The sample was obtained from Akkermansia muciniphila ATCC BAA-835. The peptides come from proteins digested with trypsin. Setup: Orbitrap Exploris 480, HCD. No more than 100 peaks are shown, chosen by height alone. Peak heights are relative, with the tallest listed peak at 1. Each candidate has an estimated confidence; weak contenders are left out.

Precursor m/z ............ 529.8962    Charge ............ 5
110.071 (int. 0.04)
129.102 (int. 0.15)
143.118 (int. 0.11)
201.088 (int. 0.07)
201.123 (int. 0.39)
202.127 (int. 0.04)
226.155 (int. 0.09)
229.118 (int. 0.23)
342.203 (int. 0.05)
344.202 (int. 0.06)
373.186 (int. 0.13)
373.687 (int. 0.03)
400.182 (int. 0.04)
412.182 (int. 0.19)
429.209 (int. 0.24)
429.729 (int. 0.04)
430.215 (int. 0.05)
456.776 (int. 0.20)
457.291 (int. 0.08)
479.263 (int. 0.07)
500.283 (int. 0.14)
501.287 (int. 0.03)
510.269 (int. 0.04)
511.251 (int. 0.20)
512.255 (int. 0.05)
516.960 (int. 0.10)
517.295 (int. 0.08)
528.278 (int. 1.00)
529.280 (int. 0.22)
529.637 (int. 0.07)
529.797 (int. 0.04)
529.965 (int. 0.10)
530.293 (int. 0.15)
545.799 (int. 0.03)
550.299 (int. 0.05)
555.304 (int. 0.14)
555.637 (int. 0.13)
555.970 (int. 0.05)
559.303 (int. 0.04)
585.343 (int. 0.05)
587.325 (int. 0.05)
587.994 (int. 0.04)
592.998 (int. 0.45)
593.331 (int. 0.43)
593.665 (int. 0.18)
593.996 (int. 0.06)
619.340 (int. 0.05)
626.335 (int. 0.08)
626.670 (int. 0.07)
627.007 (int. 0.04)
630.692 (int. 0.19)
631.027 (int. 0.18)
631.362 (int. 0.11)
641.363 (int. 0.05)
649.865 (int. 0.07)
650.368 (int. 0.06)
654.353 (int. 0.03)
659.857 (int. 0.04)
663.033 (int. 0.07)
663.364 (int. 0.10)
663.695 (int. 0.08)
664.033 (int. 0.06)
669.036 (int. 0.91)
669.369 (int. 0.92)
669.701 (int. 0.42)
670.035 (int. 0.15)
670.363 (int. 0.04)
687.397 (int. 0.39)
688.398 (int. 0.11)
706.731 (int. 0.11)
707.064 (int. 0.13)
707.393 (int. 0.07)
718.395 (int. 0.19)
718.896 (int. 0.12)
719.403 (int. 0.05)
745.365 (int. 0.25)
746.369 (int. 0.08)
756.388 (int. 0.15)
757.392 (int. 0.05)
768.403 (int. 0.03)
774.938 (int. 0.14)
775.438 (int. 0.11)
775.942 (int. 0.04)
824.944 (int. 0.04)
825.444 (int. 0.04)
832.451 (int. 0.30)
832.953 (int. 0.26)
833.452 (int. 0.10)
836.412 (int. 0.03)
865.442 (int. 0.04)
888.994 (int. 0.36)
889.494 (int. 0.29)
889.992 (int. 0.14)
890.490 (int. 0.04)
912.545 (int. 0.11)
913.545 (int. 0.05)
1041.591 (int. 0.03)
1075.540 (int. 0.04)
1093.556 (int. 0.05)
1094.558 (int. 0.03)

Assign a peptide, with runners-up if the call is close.
KGENVIDILDLHEKEPKPVRGMK - firm, 99%

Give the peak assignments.
110.071 -> imm. H, 129.102 -> y(1)-H2O, 201.123 -> int(ID-CO), 202.127 -> int(ID-CO) isotope, 226.155 -> int(PK), 229.118 -> int(ID), 342.203 -> int(IDI), 344.202 -> y(6)++, 400.182 -> int(GENV), 412.182 -> b(4)-NH3, 429.209 -> b(4), 430.215 -> b(4) isotope, 456.776 -> y(8)++, 479.263 -> y(12)+++, 500.283 -> a(5), 501.287 -> a(5) isotope, 510.269 -> b(5)-H2O, 511.251 -> b(5)-NH3, 512.255 -> b(5)-NH3 isotope, 516.960 -> y(13)+++, 517.295 -> y(13)+++ isotope, 528.278 -> b(5), 529.280 -> b(5) isotope, 555.304 -> y(14)+++, 555.637 -> y(14)+++ isotope, 555.970 -> y(14)+++ 2nd isotope, 585.343 -> y(10)++, 592.998 -> y(15)+++, 593.331 -> y(15)+++ isotope, 593.665 -> y(15)+++ 2nd isotope, 593.996 -> y(15)+++ 3rd isotope, 630.692 -> y(16)+++, 631.027 -> y(16)+++ isotope, 631.362 -> y(16)+++ 2nd isotope, 641.363 -> b(6), 649.865 -> y(11)++, 650.368 -> y(11)++ isotope, 669.036 -> y(17)+++, 669.369 -> y(17)+++ isotope, 669.701 -> y(17)+++ 2nd isotope, 670.035 -> y(17)+++ 3rd isotope, 687.397 -> y(6), 688.398 -> y(6) isotope, 706.731 -> y(18)+++, 707.064 -> y(18)+++ isotope, 707.393 -> y(18)+++ 2nd isotope, 718.395 -> y(12)++, 718.896 -> y(12)++ isotope, 719.403 -> y(12)++ 2nd isotope, 756.388 -> b(7), 757.392 -> b(7) isotope, 774.938 -> y(13)++, 775.438 -> y(13)++ isotope, 775.942 -> y(13)++ 2nd isotope, 832.451 -> y(14)++, 832.953 -> y(14)++ isotope, 833.452 -> y(14)++ 2nd isotope, 888.994 -> y(15)++, 889.494 -> y(15)++ isotope, 889.992 -> y(15)++ 2nd isotope, 890.490 -> y(15)++ 3rd isotope, 912.545 -> y(8), 913.545 -> y(8) isotope, 1041.591 -> y(9)

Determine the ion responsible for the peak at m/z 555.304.
The peak at m/z 555.304 is the ion y(14)+++, which here means the last 14 residues (DLHEKEPKPVRGMK), charge 3+.